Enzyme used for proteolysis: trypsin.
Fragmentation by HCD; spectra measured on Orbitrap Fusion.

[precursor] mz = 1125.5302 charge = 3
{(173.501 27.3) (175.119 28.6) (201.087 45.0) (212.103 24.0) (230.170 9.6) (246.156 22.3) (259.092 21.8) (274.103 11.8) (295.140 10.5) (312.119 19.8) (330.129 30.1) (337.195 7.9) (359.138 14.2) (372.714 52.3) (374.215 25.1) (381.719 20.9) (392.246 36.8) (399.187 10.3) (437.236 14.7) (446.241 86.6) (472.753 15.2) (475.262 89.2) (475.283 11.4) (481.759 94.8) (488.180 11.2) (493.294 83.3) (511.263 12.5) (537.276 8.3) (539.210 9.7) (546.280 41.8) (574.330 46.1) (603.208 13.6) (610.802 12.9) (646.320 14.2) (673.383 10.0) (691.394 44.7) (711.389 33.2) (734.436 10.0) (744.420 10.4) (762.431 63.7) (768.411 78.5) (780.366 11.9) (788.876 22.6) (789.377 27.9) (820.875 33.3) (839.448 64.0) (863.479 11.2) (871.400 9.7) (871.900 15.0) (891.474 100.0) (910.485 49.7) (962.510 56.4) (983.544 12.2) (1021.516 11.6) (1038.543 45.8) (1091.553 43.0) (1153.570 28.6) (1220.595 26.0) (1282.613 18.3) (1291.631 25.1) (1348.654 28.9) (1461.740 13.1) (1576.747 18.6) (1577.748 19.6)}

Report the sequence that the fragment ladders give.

In neutral form, the 3+ precursor at m/z 1125.5302 has a mass of 3373.569 Da.

y series, C-terminal residue first, counted from water plus a proton (19.018):
y1 175.119: +156.101 = R
y2 246.156: +71.037 = A
y3 374.215: +128.059 = Q
y4 475.262: +101.047 = T
y5 574.330: +99.068 = V
y6 711.389: +137.059 = H
y7 768.411: +57.022 = G
y8 839.448: +71.037 = A
y9 910.485: +71.037 = A
y10 1038.543: +128.058 = Q
y11 1153.570: +115.027 = D
y12 1282.613: +129.043 = E
The gap from the last y ion to the whole peptide (MH+) is 2091.96, which corresponds to an open gap

From the N-terminus, the b series, with one proton (1.007) as its origin:
b1 392.246: +391.239 = S with the terminal +304.21
b2 493.294: +101.048 = T
b4 691.394: +198.100 = a gap that could be P + T
b5 762.431: +71.037 = A
b6 891.474: +129.043 = E
b7 962.510: +71.036 = A
b8 1091.553: +129.043 = E
b9 1220.595: +129.042 = E
b10 1291.631: +71.036 = A
b11 1348.654: +57.023 = G
b12 1461.740: +113.086 = L/I

Across the two ladders, b 1461.740 to the complement of y 1282.613: 631.23 = an open gap

The steps fix [+304.2071]-ST[198.100 Da]AEAEEAGL[631.23 Da]EDQAAGHVTQAR, where a mass stands for residues that they leave open. I and L are not distinguished.

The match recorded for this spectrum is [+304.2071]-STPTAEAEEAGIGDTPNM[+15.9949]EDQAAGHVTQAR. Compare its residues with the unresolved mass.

PT accounts for the 198.100 gap (calc. 198.100).
GDTPNM[+15.9949] accounts for the 631.23 gap (calc. 631.227).
The peptide's calculated mass is 3373.565 Da.

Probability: 99%
Peak assignments:
y1: 175.119
y2: 246.156
y3: 374.215
y4: 475.262
y5: 574.330
y6: 711.389
y7: 768.411
y8: 839.448
y9: 910.485
y10: 1038.543
y11: 1153.570
y12: 1282.613
y15^2+: 820.875
y16^2+: 871.400
b1: 392.246
b2: 493.294
b4: 691.394
b5: 762.431
b6: 891.474
b7: 962.510
b8: 1091.553
b9: 1220.595
b10: 1291.631
b11: 1348.654
b12: 1461.740
y10-NH3: 1021.516
y10-NH3^2+: 511.263
y15-CH4SO: 1576.747
y15-CH4SO^2+: 788.876
b2-H2O: 475.283
b4-H2O: 673.383
b5-H2O: 744.420
a5: 734.436
a6: 863.479
int AE: 201.087
int PN: 212.103
int EE: 259.092
int GDT: 274.103
int EAE-H2O: 312.119
int EAE: 330.129
int PNM[+15.9949]: 359.138
int PTAE: 399.187
int PNM[+15.9949]E: 488.180
int PNM[+15.9949]ED: 603.208
y15-CH4SO^2+ M+1: 789.377
y16^2+ M+1: 871.900
y15-CH4SO M+1: 1577.748